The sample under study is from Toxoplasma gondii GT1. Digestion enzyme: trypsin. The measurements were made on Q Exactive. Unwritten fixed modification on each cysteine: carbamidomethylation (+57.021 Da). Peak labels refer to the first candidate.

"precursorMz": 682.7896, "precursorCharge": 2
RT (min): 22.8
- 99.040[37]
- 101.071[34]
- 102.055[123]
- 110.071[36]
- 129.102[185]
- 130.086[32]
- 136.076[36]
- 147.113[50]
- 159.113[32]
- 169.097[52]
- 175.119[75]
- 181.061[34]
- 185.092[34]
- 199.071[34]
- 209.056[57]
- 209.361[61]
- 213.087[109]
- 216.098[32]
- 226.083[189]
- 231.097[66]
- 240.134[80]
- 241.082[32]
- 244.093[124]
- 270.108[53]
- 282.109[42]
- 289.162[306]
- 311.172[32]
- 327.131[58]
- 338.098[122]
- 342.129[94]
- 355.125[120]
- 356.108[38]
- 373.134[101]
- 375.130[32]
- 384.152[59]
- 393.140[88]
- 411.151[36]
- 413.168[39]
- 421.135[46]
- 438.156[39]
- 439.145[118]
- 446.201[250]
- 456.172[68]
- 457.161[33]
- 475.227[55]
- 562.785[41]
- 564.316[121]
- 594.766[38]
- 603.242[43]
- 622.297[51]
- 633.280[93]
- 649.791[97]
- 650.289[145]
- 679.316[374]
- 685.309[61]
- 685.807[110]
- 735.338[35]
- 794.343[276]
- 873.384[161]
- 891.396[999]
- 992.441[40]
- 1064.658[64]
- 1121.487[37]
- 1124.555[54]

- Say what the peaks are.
  102.055,a1
175.119,y1
185.092,int PN[Deamidated]-CO
213.087,int PN[Deamidated]
216.098,a2
226.083,b2-H2O
231.097,int ET
244.093,b2
270.108,int PN[Deamidated]G
289.162,y2
355.125,b3-H2O
356.108,b3-NH3
373.134,b3
446.201,y8^2+
456.172,b4-H2O
457.161,b4-NH3
475.227,y4
603.242,int PN[Deamidated]GFAD
622.297,y5
679.316,y6
794.343,y7
873.384,y8-H2O
891.396,y8
992.441,y9
1121.487,y10

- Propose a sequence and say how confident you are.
  ENETPN[Deamidated]GFADNR (0.99)

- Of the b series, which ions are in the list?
  b2 and b3.

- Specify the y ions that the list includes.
  y1, y2, y4, y5, y6, y7, y8, y9 and y10.